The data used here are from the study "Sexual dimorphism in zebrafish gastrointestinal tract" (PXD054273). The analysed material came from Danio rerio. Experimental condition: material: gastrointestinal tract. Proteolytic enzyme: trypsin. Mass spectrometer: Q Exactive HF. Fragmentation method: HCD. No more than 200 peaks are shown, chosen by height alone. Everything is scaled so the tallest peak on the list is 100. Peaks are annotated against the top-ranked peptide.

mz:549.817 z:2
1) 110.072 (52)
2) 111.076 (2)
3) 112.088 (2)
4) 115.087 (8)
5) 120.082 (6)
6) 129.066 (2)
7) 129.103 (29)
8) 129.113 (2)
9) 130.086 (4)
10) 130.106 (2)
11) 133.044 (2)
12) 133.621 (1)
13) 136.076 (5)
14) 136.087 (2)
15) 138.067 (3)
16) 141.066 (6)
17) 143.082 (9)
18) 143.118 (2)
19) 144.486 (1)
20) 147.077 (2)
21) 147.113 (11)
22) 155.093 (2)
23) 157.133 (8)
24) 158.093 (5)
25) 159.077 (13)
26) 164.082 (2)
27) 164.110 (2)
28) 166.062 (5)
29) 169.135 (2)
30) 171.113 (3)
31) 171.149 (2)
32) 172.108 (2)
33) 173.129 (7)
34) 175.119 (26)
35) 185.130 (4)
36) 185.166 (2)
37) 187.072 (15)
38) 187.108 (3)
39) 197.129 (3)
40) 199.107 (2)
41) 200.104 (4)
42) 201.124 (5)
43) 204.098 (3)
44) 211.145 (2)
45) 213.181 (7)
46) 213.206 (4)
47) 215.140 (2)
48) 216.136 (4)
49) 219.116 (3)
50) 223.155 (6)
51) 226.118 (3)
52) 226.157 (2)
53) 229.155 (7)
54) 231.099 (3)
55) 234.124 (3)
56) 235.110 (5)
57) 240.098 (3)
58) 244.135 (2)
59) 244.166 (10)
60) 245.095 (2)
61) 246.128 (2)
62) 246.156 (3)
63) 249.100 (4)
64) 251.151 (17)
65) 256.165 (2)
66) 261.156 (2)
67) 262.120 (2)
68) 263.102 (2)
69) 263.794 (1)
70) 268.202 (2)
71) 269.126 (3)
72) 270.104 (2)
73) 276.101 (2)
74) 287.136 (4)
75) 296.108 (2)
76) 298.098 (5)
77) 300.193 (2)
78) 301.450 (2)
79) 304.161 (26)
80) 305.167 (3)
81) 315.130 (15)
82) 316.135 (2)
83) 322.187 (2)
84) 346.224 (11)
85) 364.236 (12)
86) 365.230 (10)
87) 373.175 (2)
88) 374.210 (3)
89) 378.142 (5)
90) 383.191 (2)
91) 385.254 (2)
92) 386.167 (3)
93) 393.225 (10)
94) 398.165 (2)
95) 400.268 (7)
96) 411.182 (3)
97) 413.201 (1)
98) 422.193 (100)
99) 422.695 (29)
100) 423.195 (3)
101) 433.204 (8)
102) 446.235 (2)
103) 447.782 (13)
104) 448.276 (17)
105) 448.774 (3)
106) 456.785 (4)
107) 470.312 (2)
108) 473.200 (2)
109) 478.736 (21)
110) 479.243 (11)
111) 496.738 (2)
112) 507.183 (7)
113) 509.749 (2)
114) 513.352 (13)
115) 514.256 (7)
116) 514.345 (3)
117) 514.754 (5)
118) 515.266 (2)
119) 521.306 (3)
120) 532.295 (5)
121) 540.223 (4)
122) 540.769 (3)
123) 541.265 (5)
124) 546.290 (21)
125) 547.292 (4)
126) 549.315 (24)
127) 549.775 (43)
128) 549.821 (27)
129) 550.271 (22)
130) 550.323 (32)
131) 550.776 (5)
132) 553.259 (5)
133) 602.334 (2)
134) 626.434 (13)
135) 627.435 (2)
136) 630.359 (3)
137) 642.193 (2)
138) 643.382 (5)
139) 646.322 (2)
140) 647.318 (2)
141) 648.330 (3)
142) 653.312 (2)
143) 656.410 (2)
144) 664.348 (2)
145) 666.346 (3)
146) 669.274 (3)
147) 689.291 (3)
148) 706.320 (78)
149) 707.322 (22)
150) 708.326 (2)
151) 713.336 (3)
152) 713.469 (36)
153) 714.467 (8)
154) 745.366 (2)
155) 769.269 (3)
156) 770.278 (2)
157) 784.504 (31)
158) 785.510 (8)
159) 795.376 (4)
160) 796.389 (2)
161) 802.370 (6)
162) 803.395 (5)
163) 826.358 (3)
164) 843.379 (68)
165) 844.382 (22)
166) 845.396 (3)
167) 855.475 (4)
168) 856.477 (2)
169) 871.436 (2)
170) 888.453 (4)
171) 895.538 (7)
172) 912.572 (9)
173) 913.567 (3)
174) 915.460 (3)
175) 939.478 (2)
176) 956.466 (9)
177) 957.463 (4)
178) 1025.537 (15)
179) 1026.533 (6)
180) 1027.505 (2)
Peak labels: [(147.113, "y1"), (244.166, "y2"), (400.268, "y3"), (513.352, "y4"), (626.434, "y5"), (713.469, "y6"), (784.504, "y7"), (912.572, "y8"), (456.785, "y8²⁺"), (521.306, "y9²⁺"), (187.072, "b2"), (315.130, "b3"), (386.167, "b4"), (473.200, "b5"), (855.475, "b8"), (129.103, "y1-H2O"), (130.086, "y1-NH3"), (226.157, "y2-H2O"), (895.538, "y8-NH3"), (447.782, "y8-H2O²⁺"), (448.276, "y8-NH3²⁺"), (159.077, "a2"), (287.136, "a3"), (549.821, "prec²⁺"), (470.312, "int(SILR)"), (112.088, "Imm-R-NH3"), (129.113, "Imm-R"), (130.106, "y1-H2O iso1"), (316.135, "b3 iso1"), (448.774, "y8-NH3²⁺ iso1"), (550.323, "prec²⁺ iso1"), (627.435, "y5 iso1"), (714.467, "y6 iso1"), (785.510, "y7 iso1"), (856.477, "b8 iso1"), (913.567, "y8 iso1")]
Possible identities:
- GEQASILRPK (confident, 99%)
Mods: none
Formula: C47H83N15O15
Backbone bonds with an ion: 9 of 9
Source protein: Tetratricopeptide repeat protein 27 (ttc27, K7DY99)
Residues: 681-690
Taxon: Danio rerio
Precursor neutral mass: 1097.619 Da